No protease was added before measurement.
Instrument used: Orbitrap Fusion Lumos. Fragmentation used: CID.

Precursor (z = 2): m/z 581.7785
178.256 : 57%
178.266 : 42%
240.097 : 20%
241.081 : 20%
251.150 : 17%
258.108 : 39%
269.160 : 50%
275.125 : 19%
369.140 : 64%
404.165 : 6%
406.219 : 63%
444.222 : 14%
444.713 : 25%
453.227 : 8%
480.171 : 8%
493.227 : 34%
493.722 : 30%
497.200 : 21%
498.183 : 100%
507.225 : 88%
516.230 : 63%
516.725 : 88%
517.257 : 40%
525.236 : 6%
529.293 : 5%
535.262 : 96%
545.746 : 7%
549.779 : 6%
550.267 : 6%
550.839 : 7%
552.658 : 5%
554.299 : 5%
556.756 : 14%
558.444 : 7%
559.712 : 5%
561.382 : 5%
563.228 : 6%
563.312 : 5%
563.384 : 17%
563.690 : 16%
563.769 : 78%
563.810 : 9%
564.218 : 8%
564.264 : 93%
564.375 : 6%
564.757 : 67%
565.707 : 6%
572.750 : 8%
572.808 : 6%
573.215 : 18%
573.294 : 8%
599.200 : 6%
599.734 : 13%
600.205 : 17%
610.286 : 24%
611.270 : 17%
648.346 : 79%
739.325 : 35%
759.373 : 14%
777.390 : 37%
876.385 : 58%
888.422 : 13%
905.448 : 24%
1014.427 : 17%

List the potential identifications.
QEQEIEHHL [99%]

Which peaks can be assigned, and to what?
b4-NH3 (498.183), y4 (535.262), b8-H2O++ (507.225), y5 (648.346), b3-NH3 (369.140), y3 (406.219), b8++ (516.230), b7-H2O (876.385), y2 (269.160), b2 (258.108), y6 (777.390), b6-H2O (739.325), y7-NH3++ (444.713), y7 (905.448), b5-H2O (610.286), b4-H2O (497.200), b2-H2O (240.097), b2-NH3 (241.081), internal-HH (275.125), y2-H2O (251.150), b5-NH3 (611.270), b8-NH3 (1014.427), y7-H2O++ (444.222), y6-H2O (759.373), y7-NH3 (888.422), y7++ (453.227), internal-EHH (404.165)

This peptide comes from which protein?
Coiled-coil domain-containing protein 50 (CCDC50, Q8IVM0), residues 34 to 42.